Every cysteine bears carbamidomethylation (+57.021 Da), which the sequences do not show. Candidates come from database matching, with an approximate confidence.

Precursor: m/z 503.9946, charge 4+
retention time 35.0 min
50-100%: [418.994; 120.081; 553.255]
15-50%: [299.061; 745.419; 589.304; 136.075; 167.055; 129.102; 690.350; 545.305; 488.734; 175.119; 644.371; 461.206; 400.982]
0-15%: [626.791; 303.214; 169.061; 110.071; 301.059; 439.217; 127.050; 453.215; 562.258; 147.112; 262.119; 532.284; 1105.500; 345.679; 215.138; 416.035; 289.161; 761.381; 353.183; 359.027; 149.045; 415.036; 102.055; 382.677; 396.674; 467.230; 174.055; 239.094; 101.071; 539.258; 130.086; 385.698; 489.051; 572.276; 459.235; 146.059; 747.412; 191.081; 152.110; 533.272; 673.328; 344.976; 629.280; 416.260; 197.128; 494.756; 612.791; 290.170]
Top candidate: GDYHRYLAEFATGNDRK
Confidence: 99%
Mods: none
Chemical formula: C88H129N27O28
Calculated mass: 2011.9500 Da
Precursor mass error: -0.4 ppm
Bonds covered: 11 of 16
From protein: 14-3-3 protein epsilon (YWHAE, P62258)
Position in protein: 126-142
Organism: Homo sapiens
Precursor neutral mass: 2011.949 Da
Order not shown by the fragments: G1-R5, N14-D15
What each peak is: 102.055 is E immonium; 110.071 is H immonium; 120.081 is F immonium; 129.102 is y1-H2O; 130.086 is y1-NH3; 136.075 is Y immonium; 147.112 is y1; 152.110 is y2(2+); 303.214 is y2; 345.679 is y6(2+); 396.674 is b6(2+); 453.215 is b7(2+); 488.734 is b8(2+); 532.284 is y4; 553.255 is b9(2+); 572.276 is y5-NH3; 589.304 is y5; 626.791 is b10(2+); 629.280 is b5; 673.328 is y6-NH3; 690.350 is y6; 761.381 is y7; 1105.500 is b9

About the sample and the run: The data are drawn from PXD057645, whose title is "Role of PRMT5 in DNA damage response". The sample was obtained from Homo sapiens. Sample details: treatment: untreated. Protease for the digest: trypsin. Tandem mass spectra were obtained on Orbitrap Exploris 240 by means of HCD fragmentation.